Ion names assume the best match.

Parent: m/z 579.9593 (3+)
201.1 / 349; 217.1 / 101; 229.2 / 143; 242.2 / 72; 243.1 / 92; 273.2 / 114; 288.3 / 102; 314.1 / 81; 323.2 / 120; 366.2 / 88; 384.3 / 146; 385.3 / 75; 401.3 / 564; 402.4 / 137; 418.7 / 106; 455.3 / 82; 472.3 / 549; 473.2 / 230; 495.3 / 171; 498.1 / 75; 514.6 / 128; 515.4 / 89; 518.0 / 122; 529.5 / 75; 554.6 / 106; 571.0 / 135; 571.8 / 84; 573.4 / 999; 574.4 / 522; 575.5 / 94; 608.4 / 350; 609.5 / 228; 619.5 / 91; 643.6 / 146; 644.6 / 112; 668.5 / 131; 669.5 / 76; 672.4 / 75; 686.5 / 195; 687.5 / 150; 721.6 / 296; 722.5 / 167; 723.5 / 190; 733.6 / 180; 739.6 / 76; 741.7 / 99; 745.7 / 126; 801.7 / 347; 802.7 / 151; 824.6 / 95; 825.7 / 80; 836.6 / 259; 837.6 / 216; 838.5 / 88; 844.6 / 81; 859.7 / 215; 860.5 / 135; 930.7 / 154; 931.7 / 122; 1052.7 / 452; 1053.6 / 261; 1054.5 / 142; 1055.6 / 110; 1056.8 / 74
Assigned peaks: 401.3 (y3 +PER); 472.3 (y4 +A); 573.4 (y5 +T); 686.5 (y6 +L); 801.7 (y7 +D); 229.2 (b2 +LD); 366.2 (b3 +H); 495.3 (b4 +E); 608.4 (b5 +L); 721.6 (b6 +L); 836.6 (b7 +D); 418.7 (b7++); 1052.7 (b9 +TD); 384.3 (y3-NH3); 455.3 (y4-NH3); 668.5 (y6-H2O); 518.0 (b9-H2O++); 201.1 (a2 or y3++); 402.4 (y3 iso1); 473.2 (y4 iso1); 722.5 (b6 iso1); 802.7 (y7 iso1); 1053.6 (b9 iso1)
Candidate: LDHELLDTDLTAPER 0.99
Molecular formula: C74H120N20O28
Theoretical neutral mass: 1736.8581 Da
Precursor mass error: -1.2 ppm
Intensity explained: 55%
Backbone bonds with an ion: 11 of 14
Order not fixed by the main ion series: L1-D2, P13-R15

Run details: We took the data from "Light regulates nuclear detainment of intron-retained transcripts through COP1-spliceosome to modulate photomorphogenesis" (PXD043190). The sample material stems from Arabidopsis thaliana. Conditions of this sample: genotype: DCS4 overexpression (Flag tag); treatment: immunoprecipitation bait DCS4 (Flag tag). Proteolysis was carried out with trypsin. The spectra come from Orbitrap Fusion, and fragmentation was by HCD. Fragment masses are of low resolution, good to about 0.5 m/z.